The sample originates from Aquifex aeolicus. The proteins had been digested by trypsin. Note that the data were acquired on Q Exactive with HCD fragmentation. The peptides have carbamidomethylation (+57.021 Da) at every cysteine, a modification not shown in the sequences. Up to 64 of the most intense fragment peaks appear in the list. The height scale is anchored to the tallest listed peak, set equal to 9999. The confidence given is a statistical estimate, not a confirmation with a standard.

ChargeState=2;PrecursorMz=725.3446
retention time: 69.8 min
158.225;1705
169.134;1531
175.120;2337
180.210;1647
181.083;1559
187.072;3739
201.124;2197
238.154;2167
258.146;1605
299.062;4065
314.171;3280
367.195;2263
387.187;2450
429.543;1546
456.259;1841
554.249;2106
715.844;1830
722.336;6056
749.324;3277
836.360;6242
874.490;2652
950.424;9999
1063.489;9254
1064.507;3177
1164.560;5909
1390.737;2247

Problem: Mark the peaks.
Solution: {"187.07": "b2", "201.12": "int(VT)", "258.15": "a3", "387.19": "b4", "554.25": "y4", "722.34": "y6", "950.42": "y8", "1164.56": "y10"}

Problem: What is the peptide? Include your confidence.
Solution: GEVTINNPADYEK
Certainty: very high, 99%